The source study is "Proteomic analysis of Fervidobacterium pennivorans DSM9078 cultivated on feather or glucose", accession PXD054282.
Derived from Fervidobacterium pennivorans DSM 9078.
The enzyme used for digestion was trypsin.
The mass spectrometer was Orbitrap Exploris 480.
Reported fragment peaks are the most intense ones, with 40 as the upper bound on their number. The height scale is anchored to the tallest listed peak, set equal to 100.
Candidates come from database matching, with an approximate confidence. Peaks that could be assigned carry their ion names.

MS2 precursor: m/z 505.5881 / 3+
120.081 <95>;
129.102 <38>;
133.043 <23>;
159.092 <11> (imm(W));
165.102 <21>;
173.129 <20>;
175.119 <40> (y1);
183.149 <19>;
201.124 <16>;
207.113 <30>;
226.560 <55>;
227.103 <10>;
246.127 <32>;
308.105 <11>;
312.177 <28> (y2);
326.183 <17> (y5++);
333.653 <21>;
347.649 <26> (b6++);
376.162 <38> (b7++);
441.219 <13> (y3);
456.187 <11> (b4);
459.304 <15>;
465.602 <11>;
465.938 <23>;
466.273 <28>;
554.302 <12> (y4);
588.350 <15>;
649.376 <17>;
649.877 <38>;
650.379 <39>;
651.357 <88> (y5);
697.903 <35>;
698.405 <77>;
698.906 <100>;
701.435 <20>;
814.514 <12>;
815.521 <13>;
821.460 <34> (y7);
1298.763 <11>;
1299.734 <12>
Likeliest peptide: PGWDTHGLPIEHR
Reliability: 99%
Monoisotopic mass: 1513.7426 Da; Precursor error: -0.1 ppm; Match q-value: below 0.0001; Source protein: Isoleucine--tRNA ligase (ileS, Q9XDB4); Species: Fervidobacterium pennivorans; Observed mass: 1513.742 Da; Termini: one end was not made by the enzyme; Stretches of unproven order: P1-D4, T5-H6